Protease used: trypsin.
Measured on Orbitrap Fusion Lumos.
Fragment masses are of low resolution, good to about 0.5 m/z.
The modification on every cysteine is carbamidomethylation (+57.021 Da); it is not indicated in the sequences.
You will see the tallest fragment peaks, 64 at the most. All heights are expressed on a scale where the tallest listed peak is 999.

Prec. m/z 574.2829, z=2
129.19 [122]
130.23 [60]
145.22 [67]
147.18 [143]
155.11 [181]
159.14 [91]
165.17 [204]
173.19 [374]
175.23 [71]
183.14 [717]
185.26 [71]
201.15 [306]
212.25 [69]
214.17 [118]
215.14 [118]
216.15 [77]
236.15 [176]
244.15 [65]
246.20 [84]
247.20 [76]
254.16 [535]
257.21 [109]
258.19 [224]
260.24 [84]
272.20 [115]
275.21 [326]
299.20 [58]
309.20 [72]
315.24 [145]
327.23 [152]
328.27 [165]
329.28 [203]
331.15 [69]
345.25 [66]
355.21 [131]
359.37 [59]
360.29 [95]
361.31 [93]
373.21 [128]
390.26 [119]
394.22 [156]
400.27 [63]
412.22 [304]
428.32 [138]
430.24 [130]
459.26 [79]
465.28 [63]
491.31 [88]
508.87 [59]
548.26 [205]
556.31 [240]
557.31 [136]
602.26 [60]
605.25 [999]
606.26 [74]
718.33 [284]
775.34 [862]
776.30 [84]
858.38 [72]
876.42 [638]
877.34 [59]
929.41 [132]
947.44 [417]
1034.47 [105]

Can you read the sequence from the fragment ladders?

The precursor's neutral mass is 1146.551 Da, given m/z 574.2829 and charge 2+.

y ladder from the C-terminus, baseline water + proton = 19.018:
y1 147.18: +128.16 = K/Q
y2 275.21: +128.03 = K/Q
y3 390.26: +115.05 = D
y4 491.31: +101.05 = T
y5 548.26: +56.95 = G
y6 605.25: +56.99 = G
y7 718.33: +113.08 = L/I
y8 775.34: +57.01 = G
y9 876.42: +101.08 = T
y10 947.44: +71.02 = A
y11 1034.47: +87.03 = S
Difference between MH+ and the last y ion: 113.09 = a gap consistent with L/I

b-ion series, N-terminus onward, starting at 1.007 (a proton):
b2 201.15: +200.14 = possibly A + E, or L/I + S, or T + V (order not shown)
b3 272.20: +71.05 = A
b4 373.21: +101.01 = T
b5 430.24: +57.03 = G

The steps fix {113.09}SATGLGGTD(K/Q)(K/Q), where a mass stands for residues that they leave open. Mass does not tell L from I, so L stands for either.

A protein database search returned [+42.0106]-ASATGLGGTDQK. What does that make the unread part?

113.09 = [+42.0106]-A (calculated 113.048)
Total: 1146.552 Da calculated, 1146.551 Da from the precursor.

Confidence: strong, 85%
Fragment ions: 147.18 -> y1, 173.19 -> a2, 183.14 -> b2-H2O, 201.15 -> b2, 244.15 -> a3, 254.16 -> b3-H2O, 257.21 -> y2-H2O, 258.19 -> y2-NH3, 272.20 -> b3, 275.21 -> y2, 345.25 -> a4, 355.21 -> b4-H2O, 373.21 -> b4, 390.26 -> y3, 412.22 -> b5-H2O, 430.24 -> b5, 465.28 -> y10-H2O 2+, 491.31 -> y4, 508.87 -> y11-H2O 2+, 548.26 -> y5, 605.25 -> y6, 606.26 -> y6 isotope, 718.33 -> y7, 775.34 -> y8, 776.30 -> y8 isotope, 858.38 -> y9-H2O, 876.42 -> y9, 877.34 -> y9 isotope, 929.41 -> y10-H2O, 947.44 -> y10, 1034.47 -> y11